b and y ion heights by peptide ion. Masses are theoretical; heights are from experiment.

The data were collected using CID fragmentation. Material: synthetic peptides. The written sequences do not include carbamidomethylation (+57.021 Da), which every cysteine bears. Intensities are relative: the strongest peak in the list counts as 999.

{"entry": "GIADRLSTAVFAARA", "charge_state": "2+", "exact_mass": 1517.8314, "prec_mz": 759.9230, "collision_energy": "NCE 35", "mz": [581.838, 715.399, 893.484, 1006.568, 984.547, 731.412, 705.404, 634.367, 806.452, 885.479, 1131.616, 513.278, 535.299, 637.349, 713.394, 1202.653, 639.352, 1273.690, 388.230, 626.362, 674.870, 601.830, 814.442, 317.193, 357.177, 566.311, 1162.669, 443.243, 447.246, 492.777], "intensity": [999, 569, 240, 210, 150, 130, 100, 80, 80, 80, 80, 70, 70, 60, 60, 60, 50, 50, 40, 40, 40, 30, 30, 20, 20, 20, 20, 10, 10, 10], "label": ["y11++", "b14++", "y9", "y10", "b10", "y14++", "y7", "y6", "y8", "b9", "b11", "b5", "y5", "b13++", "b7", "b12", "y12++", "b13", "y4", "b6", "y13++", "b12++", "b8", "y3", "b4", "b11++", "y11", "b9++", "y9++", "b10++"]}

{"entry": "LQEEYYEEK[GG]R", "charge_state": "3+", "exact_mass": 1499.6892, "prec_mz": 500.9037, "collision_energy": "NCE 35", "mz": [630.281, 546.299, 694.310, 675.342, 242.150, 663.298, 417.257, 419.706, 565.759, 826.362, 838.405, 175.119, 338.175, 371.193, 209.132, 955.404, 1001.469, 273.653, 1084.447], "intensity": [999, 290, 290, 280, 220, 210, 140, 120, 70, 70, 50, 40, 40, 40, 30, 20, 20, 10, 10], "label": ["y8++", "y3", "y9++", "y4", "b2", "b5", "y2", "y5++", "y7++", "b6", "y5", "y1", "y4++", "b3", "y2++", "b7", "y6", "y3++", "b8"]}

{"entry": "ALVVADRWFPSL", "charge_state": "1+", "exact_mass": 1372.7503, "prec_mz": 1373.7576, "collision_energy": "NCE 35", "mz": [805.436, 725.430, 1058.578, 1242.663, 911.510, 1189.636, 920.462, 991.500, 1090.568, 569.329], "intensity": [999, 180, 170, 110, 60, 40, 30, 30, 20, 10], "label": ["y6", "b7", "b9", "b11", "b8", "y10", "y7", "y8", "y9", "b6"]}

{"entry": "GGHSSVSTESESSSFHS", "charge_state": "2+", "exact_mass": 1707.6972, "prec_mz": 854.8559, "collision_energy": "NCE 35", "mz": [1184.470, 802.335, 797.834, 651.273, 525.242, 867.348, 1457.603, 1097.438, 1283.539, 1370.571, 842.364, 612.274, 1058.438, 996.391, 564.241, 826.345, 685.789, 780.316, 477.209, 929.396, 1145.471, 1466.603, 426.173, 713.321, 339.141, 642.273, 1232.503, 1319.535, 390.177, 465.202, 573.239, 733.805, 252.109, 498.699, 592.739, 549.223, 660.271, 729.305, 243.109], "intensity": [999, 589, 450, 380, 260, 250, 250, 230, 230, 200, 190, 160, 160, 150, 130, 120, 110, 100, 80, 80, 80, 80, 70, 70, 60, 60, 60, 60, 50, 50, 50, 40, 30, 30, 30, 20, 20, 20, 10], "label": ["y11", "b16++", "y15++", "y6", "b6", "y8", "y14", "y10", "y12", "y13", "b9", "b7", "b11", "y9", "y5", "y16++", "y13++", "y7", "y4", "b10", "b12", "b15", "b5", "b8", "b4", "y12++", "b13", "b14", "y3", "b10++", "b12++", "b15++", "b3", "y9++", "y11++", "y10++", "b14++", "y14++", "y2"]}

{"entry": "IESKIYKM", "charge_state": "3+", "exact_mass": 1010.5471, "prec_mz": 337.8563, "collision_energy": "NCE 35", "mz": [441.217, 449.739, 385.217, 243.134, 278.153, 431.755, 554.301, 150.058, 458.261, 286.176], "intensity": [999, 789, 689, 180, 110, 70, 50, 40, 20, 10], "label": ["y3", "y7++", "y6++", "b2", "y2", "b7++", "y4", "y1", "b4", "b5++"]}

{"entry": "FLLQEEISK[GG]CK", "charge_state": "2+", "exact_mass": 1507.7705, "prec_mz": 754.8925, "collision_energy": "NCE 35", "mz": [636.313, 624.816, 1007.483, 878.440, 549.281, 1135.541, 873.472, 261.160, 307.143, 1248.625, 568.274, 631.345, 1202.642, 374.244, 502.302, 681.358, 960.504, 1362.672, 749.397, 760.388, 681.840, 375.202, 439.724, 601.824], "intensity": [999, 749, 629, 440, 340, 310, 220, 180, 170, 160, 110, 100, 90, 80, 80, 70, 60, 60, 50, 50, 40, 20, 10, 10], "label": ["y4", "y9++", "y7", "y6", "y3", "y8", "b7", "b2", "y2", "y9", "y8++", "b5", "b9", "b3", "b4", "y10++", "b8", "b10", "y5", "b6", "b10++", "y5++", "y6++", "b9++"]}

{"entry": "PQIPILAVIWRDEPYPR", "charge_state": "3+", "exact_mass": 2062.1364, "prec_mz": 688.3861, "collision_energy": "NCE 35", "mz": [862.978, 919.520, 226.119, 339.203, 532.288, 661.330, 983.549, 662.424, 701.914, 757.909, 766.435], "intensity": [999, 350, 100, 90, 40, 40, 30, 20, 20, 20, 20], "label": ["y14++", "y15++", "b2", "b3", "y4", "y5", "y16++", "b6", "b12++", "y12++", "b13++"]}

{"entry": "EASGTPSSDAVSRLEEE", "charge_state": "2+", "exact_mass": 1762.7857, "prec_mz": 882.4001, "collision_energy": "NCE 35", "mz": [1318.612, 808.874, 782.360, 762.363, 659.810, 861.431, 744.352, 1487.697, 675.331, 932.468, 1358.655, 738.844, 446.188, 1002.437, 1134.527, 1245.571, 519.230, 710.334, 1047.495, 832.332, 717.305, 817.879, 277.103, 679.831, 1089.469, 1221.559, 1476.681, 406.146, 903.369, 345.140, 543.241, 623.289, 630.273, 1419.660, 567.767], "intensity": [999, 729, 450, 400, 230, 190, 180, 160, 140, 140, 140, 110, 100, 100, 100, 90, 80, 80, 80, 60, 50, 50, 40, 40, 40, 40, 40, 30, 30, 20, 20, 20, 20, 20, 10], "label": ["y12", "b16++", "y15++", "y6", "y12++", "y7", "b15++", "b15", "y5", "y8", "b14", "y14++", "b5", "b11", "y10", "b13", "y4", "y13++", "y9", "b9", "b8", "y16++", "y2", "b14++", "b12", "y11", "y14", "y3", "b10", "b4", "b6", "b13++", "b7", "y13", "y10++"]}